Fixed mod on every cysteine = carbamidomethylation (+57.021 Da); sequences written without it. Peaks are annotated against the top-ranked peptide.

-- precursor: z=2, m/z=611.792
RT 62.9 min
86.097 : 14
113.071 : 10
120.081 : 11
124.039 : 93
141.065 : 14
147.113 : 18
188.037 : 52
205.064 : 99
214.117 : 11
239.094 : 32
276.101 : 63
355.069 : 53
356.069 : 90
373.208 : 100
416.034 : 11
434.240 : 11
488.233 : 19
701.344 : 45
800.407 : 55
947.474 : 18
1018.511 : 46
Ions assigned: 373.208 y3 | 205.064 b2 | 276.101 b3 | 800.407 y7 | 1018.511 y9 | 701.344 y6 | 488.233 y4 | 947.474 y8 | 147.113 y1 | 141.065 b2-CH4SO | 120.081 Imm-F | 214.117 internal VN
Ranking: {"GM[Oxidation]AFVNVDPEK": "99%"}
Molecular formula: C53H83N13O18S; Calculated monoisotopic mass: 1221.5700 Da; Explained intensity: 58%; Backbone bonds with an ion: 7 of 10; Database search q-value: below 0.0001; Organism: Chlamydomonas reinhardtii; Measured neutral mass: 1221.569 Da

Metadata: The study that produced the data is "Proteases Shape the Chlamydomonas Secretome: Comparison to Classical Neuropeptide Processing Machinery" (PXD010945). This sample is of Chlamydomonas reinhardtii origin. Recorded for this sample: material: soluble secretome of mating gametes; extract: SDS-PAGE gel slice, tryptic digest. enzyme=trypsin. Acquisition was done on Orbitrap Fusion.